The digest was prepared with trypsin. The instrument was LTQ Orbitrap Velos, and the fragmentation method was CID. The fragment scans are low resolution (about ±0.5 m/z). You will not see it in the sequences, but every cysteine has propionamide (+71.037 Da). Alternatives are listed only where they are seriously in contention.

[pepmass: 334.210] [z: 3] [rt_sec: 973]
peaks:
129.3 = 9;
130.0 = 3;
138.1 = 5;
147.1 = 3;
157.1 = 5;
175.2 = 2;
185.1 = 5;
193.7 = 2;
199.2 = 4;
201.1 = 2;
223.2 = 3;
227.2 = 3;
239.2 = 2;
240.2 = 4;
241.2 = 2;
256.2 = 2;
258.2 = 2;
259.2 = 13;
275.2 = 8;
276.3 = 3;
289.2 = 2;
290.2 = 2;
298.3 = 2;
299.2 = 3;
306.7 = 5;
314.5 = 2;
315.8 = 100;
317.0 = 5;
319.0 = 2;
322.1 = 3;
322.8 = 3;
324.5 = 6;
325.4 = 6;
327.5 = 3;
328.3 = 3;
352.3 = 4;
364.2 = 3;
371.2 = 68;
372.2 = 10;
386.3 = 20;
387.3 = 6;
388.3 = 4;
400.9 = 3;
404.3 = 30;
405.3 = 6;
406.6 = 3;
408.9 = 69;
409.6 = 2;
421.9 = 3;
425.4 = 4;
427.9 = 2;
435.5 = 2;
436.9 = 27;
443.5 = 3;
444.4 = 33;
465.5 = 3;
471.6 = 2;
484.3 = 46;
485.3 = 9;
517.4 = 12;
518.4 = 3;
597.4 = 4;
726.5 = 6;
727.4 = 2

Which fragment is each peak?
* 147.1 = y(1)
* 275.2 = y(2)
* 404.3 = y(3)
* 517.4 = y(4)
* 259.2 = y(4)++
* 315.8 = y(5)++
* 256.2 = b(2)
* 371.2 = b(3)
* 484.3 = b(4)
* 597.4 = b(5)
* 299.2 = b(5)++
* 726.5 = b(6)
* 427.9 = b(7)++
* 258.2 = y(2)-NH3
* 386.3 = y(3)-H2O
* 239.2 = b(2)-NH3
* 372.2 = b(3) M+1
* 405.3 = y(3) M+1
* 485.3 = b(4) M+1
* 518.4 = y(4) M+1

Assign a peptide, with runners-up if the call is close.
RVDLLEKK
Confidence: 0.99

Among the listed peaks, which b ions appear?
b2, b3, b4, b5, b6 and b7.

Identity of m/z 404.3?
The ion y(3) gives the peak at m/z 404.3; it corresponds to the last 3 residues (EKK), charge 1+.

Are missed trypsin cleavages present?
Number missed: 2, directly after R1 and K7.